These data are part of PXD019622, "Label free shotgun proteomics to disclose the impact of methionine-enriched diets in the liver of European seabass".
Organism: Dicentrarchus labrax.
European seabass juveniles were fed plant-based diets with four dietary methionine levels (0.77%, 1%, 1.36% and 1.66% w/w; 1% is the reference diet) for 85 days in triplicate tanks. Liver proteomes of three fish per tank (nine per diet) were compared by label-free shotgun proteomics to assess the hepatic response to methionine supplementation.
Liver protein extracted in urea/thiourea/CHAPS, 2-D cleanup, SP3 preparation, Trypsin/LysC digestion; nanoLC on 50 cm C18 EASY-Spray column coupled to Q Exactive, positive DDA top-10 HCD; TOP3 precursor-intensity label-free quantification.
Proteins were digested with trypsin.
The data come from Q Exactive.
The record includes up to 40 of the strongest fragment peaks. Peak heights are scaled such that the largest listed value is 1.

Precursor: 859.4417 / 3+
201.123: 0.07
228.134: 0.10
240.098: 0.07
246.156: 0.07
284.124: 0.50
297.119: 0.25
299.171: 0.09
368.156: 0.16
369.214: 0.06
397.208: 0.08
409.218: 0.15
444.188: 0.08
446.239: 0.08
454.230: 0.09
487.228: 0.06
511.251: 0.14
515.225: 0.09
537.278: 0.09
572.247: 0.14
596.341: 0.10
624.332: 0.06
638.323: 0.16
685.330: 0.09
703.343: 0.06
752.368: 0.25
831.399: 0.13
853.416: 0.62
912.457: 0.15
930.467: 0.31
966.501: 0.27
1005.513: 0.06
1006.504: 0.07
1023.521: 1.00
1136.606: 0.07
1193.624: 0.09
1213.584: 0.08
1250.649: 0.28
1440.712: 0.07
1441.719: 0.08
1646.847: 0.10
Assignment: EQGAFGLQVPADLGGLGLTNTQYAR - 99%
Elemental formula: C113H178N32O37
Calculated monoisotopic mass: 2575.3031 Da
Precursor mass error: +0.1 ppm
Share of listed intensity explained: 93%
Bond coverage: 15 of 24
Organism: Dicentrarchus labrax
Precursor neutral mass: 2575.303 Da
Order not fixed by the main ion series: E1-L7, P10-D12, A24-R25
Ions assigned:
  228.134 QV internal
  240.098 b2-H2O
  246.156 y2
  284.124 PAD internal
  297.119 b3-H2O
  299.171 GLQ internal
  368.156 b4-H2O
  397.208 PADL internal
  409.218 y3
  446.239 FGLQ internal
  454.230 PADLG internal
  511.251 PADLGG internal
  515.225 b5-H2O
  537.278 y4
  572.247 b6-H2O
  638.323 y5
  685.330 b7-H2O
  703.343 b7
  752.368 y6
  831.399 b8
  853.416 y7
  912.457 b9-H2O
  930.467 b9
  966.501 y8
  1005.513 y9-H2O
  1006.504 y9-NH3
  1023.521 y9
  1136.606 y10
  1193.624 y11
  1213.584 b12
  1250.649 y12
  1440.712 b15
  1441.719 b15+i
  1646.847 y16